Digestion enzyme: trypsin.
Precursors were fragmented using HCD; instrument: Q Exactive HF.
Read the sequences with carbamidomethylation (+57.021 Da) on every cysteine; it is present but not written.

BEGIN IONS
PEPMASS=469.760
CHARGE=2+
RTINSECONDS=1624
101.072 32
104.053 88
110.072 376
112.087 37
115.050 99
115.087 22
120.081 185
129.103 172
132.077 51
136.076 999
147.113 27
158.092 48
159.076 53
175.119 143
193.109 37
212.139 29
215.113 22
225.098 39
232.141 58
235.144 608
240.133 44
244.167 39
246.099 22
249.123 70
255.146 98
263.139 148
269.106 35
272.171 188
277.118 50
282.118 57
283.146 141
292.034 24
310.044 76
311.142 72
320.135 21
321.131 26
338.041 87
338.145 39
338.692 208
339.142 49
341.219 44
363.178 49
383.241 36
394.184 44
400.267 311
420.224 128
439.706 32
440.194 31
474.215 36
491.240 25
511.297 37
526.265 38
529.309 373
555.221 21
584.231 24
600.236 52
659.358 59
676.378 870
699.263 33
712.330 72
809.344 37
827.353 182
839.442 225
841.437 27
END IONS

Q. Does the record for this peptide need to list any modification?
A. Nope.

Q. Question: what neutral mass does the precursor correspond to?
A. 937.505 Da, from (m/z − 1.00728) × 2.

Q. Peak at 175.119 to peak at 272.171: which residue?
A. The distance between the peaks is 97.052, which fits the residue mass of proline (P), 97.053.

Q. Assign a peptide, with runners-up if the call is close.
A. VYFEKPR, probability 0.99

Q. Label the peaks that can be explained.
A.
Imm-R-NH3 112.09
Imm-F 120.08
Imm-Y 136.08
y1-NH3 158.09
y1 175.12
a2 235.14
FE-CO internal 249.12
y2-NH3 255.15
b2 263.14
y2 272.17
FE internal 277.12
YF-CO internal 283.15
YF internal 311.14
y5^2 338.69
y3-NH3 383.24
y3 400.27
y6^2 420.22
y4-H2O 511.30
y4 529.31
y5-NH3 659.36
y5 676.38
y6 839.44